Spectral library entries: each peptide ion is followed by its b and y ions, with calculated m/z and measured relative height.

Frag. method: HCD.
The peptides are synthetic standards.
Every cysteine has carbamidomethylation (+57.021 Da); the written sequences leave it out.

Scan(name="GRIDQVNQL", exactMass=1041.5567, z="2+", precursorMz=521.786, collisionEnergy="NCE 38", ms2=[
    (570.299, 100.0, "b_5"),
    (442.241, 60.9, "b_4"),
    (783.411, 27.9, "b_7"),
    (669.368, 26.2, "b_6"),
    (132.102, 8.2, "y_1"),
    (214.130, 5.9, "b_2"),
    (285.653, 4.2, "b_5^2+"),
    (911.469, 3.8, "b_8"),
    (260.160, 3.2, "y_2"),
    (456.238, 3.0, "b_8^2+"),
    (327.214, 2.6, "b_3"),
    (335.188, 1.9, "b_6^2+"),
    (374.203, 1.2, "y_3"),
    (392.209, 0.9, "b_7^2+"),
    (221.624, 0.7, "b_4^2+")
])

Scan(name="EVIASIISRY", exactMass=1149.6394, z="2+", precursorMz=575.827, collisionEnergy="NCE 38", ms2=[
    (809.452, 100.0, "y_7"),
    (738.414, 80.7, "y_6"),
    (922.536, 60.1, "y_8"),
    (229.118, 51.2, "b_2"),
    (538.298, 41.4, "y_4"),
    (651.382, 25.9, "y_5"),
    (425.214, 18.8, "y_3"),
    (342.202, 8.7, "b_3"),
    (338.182, 5.5, "y_2"),
    (182.081, 5.1, "y_1"),
    (413.239, 2.5, "b_4")
])

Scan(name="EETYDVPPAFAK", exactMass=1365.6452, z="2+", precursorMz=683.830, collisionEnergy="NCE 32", ms2=[
    (630.361, 100.0, "y_6"),
    (844.456, 20.1, "y_8"),
    (729.429, 15.8, "y_7"),
    (259.092, 11.8, "b_2"),
    (533.308, 10.5, "y_5"),
    (1007.520, 9.1, "y_9"),
    (1108.567, 6.6, "y_10"),
    (365.218, 4.9, "y_3"),
    (360.140, 4.6, "b_3"),
    (218.150, 3.1, "y_2"),
    (147.113, 2.7, "y_1"),
    (638.230, 1.6, "b_5"),
    (436.255, 1.5, "y_4"),
    (315.684, 0.9, "y_6^2+")
])